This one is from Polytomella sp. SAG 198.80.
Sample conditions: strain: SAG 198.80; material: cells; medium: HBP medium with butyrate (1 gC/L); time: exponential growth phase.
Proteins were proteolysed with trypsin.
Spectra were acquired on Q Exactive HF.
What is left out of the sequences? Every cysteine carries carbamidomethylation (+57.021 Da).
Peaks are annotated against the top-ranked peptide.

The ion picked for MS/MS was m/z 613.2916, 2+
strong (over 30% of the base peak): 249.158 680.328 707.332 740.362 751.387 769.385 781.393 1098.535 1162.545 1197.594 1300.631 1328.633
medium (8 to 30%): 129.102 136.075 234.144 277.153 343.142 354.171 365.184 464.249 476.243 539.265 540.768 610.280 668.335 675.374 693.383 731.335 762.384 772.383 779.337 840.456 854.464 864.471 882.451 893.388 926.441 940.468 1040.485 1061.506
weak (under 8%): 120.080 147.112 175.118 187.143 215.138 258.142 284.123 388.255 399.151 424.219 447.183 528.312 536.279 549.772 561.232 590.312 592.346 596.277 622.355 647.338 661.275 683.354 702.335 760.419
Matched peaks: 175.118: y1 +R, 536.279: y4 +PTY, 683.354: y5 +F, 740.362: y6 +G, 926.441: y7 +W, 1040.485: y8 +N, 120.080: Imm-F, 136.075: Imm-Y
Best hit: GQNWGFPTYR
Reliability: 90%
Modifications: none
Elemental formula: C57H76N16O15
Monoisotopic mass: 1224.5676 Da
Matched intensity: 11%
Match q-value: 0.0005
Source protein: 4-alpha-glucanotransferase (PPAR00522_LOCUS18059, A0A7S0VKA6)
Order not shown by the fragments: G1-Q2, P7-Y9